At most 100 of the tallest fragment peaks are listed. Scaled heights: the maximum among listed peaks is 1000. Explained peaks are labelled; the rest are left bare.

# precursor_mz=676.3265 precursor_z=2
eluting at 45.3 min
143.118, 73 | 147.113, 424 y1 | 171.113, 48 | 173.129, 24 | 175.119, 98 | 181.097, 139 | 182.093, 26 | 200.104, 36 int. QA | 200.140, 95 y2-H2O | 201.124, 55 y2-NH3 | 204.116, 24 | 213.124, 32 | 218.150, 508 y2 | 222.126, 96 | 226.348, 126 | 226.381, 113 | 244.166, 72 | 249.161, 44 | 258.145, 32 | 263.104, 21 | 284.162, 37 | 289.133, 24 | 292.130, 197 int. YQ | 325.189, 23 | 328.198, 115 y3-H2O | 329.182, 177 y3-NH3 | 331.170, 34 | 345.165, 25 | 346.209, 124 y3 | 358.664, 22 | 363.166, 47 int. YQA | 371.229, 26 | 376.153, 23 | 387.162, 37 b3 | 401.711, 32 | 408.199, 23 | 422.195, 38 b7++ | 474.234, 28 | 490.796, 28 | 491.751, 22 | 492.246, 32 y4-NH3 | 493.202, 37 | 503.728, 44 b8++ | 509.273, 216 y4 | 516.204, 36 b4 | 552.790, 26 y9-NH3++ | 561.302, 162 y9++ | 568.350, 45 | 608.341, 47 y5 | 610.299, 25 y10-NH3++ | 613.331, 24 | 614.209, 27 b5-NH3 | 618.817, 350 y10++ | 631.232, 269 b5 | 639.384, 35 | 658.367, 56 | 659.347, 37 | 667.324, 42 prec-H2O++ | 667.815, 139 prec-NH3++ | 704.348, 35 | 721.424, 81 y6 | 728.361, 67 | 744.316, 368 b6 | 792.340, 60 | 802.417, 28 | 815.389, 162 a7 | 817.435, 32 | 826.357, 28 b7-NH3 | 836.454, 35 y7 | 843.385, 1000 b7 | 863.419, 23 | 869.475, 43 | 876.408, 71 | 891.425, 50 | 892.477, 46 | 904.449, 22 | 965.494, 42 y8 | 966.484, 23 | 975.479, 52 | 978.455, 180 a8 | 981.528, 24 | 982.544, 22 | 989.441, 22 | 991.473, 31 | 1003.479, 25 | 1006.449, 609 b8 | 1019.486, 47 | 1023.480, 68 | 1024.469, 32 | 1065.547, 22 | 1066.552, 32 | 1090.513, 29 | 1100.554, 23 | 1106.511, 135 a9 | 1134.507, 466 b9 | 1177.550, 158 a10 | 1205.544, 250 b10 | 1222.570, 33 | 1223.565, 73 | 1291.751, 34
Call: DDREDLVYQAK
Reliability: secure, 99%
PTMs: none
Formula: C57H90N16O22
Theoretical neutral mass: 1350.6416 Da
Precursor mass error: -2.3 ppm
Share of listed intensity explained: 72%
Organism: Homo sapiens
Observed mass: 1350.638 Da

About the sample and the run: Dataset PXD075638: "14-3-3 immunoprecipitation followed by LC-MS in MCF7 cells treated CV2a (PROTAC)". The sample is from Homo sapiens. Recorded for this sample: strain: MCF7; material: cells; extract: pan-14-3-3 immunoprecipitation. The digesting enzyme was trypsin. Instrument: Orbitrap Exploris 480; fragmentation: HCD.